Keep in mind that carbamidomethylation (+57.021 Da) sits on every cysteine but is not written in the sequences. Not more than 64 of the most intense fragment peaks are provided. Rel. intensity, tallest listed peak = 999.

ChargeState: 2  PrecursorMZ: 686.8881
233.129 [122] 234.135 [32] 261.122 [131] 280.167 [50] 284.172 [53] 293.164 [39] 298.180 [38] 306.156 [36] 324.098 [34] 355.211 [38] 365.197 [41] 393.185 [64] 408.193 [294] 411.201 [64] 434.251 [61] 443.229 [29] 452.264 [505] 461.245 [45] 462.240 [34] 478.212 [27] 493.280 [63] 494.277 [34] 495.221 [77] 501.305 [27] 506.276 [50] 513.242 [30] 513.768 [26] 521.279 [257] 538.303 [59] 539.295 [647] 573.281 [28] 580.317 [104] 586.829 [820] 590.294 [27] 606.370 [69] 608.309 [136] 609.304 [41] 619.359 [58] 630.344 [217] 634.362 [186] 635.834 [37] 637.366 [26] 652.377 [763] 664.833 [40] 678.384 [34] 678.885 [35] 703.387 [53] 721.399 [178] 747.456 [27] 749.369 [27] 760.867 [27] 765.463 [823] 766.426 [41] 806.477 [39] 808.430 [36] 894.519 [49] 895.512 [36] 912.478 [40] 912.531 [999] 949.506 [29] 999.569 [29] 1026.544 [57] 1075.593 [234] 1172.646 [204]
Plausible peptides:
#1 LSPYFLLSPAHK (high, 99%)
Modifications: none | Monoisotopic mass: 1371.7551 Da | Share of listed intensity explained: 86% | Observed mass: 1371.762 Da | Order not fixed by the main ion series: H11-K12
Peaks accounted for: [(233.129, "internal PY-CO"), (261.122, "internal PY"), (280.167, "b3-H2O+"), (284.172, "y2+"), (298.180, "b3+"), (306.156, "internal PAH"), (355.211, "y3+"), (408.193, "internal PYF"), (434.251, "y4-H2O+"), (443.229, "b4-H2O+"), (452.264, "y4+"), (461.245, "b4+"), (495.221, "internal SPYF"), (521.279, "y5-H2O+"), (538.303, "y9++"), (539.295, "y5+"), (580.317, "a5+"), (586.829, "y10++"), (590.294, "b5-H2O+"), (608.309, "b5+"), (630.344, "y11++"), (634.362, "y6-H2O+"), (652.377, "y6+"), (678.384, "precursor-NH3++"), (678.885, "precursor-NH3++ M+1"), (703.387, "b6-H2O+"), (721.399, "b6+"), (747.456, "y7-H2O+"), (765.463, "y7+"), (894.519, "y8-H2O+"), (895.512, "y8-NH3+"), (912.531, "y8+"), (1075.593, "y9+"), (1172.646, "y10+")]

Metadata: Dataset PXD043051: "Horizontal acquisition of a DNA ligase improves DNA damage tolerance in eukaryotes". This sample is of Adineta vaga origin. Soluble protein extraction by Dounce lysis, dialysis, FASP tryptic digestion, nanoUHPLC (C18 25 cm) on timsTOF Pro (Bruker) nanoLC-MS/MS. Sample conditions: material: whole animal soluble protein extract. Proteins were subjected to digestion with trypsin. These spectra were measured on timsTOF Pro.